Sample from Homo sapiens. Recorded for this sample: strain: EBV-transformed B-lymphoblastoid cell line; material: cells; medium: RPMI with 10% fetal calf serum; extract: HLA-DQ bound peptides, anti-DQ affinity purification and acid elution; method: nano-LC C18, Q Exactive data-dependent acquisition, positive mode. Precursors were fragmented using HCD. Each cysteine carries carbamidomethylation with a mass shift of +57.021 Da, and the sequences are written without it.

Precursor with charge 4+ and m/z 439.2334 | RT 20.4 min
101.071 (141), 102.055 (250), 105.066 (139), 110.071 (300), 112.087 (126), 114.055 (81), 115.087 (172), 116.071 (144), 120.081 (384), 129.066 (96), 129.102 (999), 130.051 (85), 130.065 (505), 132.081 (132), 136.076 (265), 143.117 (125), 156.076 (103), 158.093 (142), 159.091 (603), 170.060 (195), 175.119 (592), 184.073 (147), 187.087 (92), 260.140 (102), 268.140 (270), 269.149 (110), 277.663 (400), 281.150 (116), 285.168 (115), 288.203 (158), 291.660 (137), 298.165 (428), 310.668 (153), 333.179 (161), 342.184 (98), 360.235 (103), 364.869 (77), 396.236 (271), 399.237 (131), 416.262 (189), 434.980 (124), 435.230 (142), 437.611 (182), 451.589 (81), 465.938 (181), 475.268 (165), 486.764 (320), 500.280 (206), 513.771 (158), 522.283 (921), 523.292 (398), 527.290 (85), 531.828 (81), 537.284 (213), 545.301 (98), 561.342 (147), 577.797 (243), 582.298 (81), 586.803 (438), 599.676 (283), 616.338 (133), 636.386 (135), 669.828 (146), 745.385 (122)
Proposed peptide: (pyro)-QRKWEAAREAEQLR
Estimated probability: 99%
Modifications: cyclisation to pyroglutamate on the N-terminus | Chemical formula: C75H120N26O23 | Calculated mass: 1752.9020 Da | Error: +1.4 ppm | Share of listed intensity explained: 43% | Backbone bonds with an ion: 11 of 13 | Precursor neutral mass: 1752.904 Da
Annotated peaks:
101.071  imm. Q
102.055  imm. E
112.087  imm. R-NH3
158.093  y1-NH3
159.091  imm. W
175.119  y1
268.140  b2
288.203  y2
291.660  b4(2+)
396.236  b3
399.237  y3-NH3
416.262  y3
434.980  precursor-NH3(4+)
435.230  precursor-NH3(4+) isotope
486.764  y8(2+)
513.771  y9-NH3(2+)
522.283  y9(2+)
527.290  y4-H2O
545.301  y4
577.797  y10-H2O(2+)
586.803  y10(2+)
616.338  y5
669.828  b11(2+)
745.385  y6